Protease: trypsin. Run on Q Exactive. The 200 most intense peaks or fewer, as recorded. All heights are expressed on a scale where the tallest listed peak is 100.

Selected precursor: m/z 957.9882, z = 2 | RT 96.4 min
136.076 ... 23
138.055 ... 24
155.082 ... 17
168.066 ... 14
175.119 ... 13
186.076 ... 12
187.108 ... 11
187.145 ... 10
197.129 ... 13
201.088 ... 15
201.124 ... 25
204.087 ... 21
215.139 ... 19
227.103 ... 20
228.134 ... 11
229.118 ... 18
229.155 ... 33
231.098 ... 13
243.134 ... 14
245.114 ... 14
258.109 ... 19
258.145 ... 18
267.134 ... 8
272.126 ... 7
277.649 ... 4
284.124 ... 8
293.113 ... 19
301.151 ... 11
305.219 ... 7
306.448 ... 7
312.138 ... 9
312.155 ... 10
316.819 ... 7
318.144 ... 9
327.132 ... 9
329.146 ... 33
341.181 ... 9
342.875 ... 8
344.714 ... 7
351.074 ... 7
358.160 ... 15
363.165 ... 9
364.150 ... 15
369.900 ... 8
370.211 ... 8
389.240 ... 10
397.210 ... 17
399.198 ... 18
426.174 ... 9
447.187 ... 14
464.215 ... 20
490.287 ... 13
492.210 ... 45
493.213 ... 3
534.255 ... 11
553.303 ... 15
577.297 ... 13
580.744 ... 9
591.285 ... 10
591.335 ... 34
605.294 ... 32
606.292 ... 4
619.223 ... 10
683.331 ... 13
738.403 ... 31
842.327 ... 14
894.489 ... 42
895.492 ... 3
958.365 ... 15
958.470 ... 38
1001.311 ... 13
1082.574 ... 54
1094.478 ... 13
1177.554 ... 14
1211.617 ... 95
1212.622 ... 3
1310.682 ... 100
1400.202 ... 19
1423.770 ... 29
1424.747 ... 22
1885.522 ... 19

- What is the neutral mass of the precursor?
  1913.962 Da. Working: subtract the proton mass 1.00728 from the m/z, then multiply by 2.

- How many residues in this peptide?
  Residue count: 18.

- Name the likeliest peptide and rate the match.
  VGADYVVESTGVFTTIEK
Reliability: 0.99

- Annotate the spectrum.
  136.076 [immonium Y], 228.134 [b3], 258.145 [y2-18], 389.240 [y3], 490.287 [y4], 577.297 [a6], 591.335 [y5], 605.294 [b6], 606.292 [b6 iso1], 738.403 [y6], 894.489 [y8], 895.492 [y8 iso1], 1082.574 [y10], 1211.617 [y11], 1212.622 [y11 iso1], 1310.682 [y12]

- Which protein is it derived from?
  Glyceraldehyde-3-phosphate dehydrogenase (GAPDH2, A0A922HS85, Dermatophagoides farinae), residues 87 to 104; the same sequence is also encoded elsewhere (other genes: 1).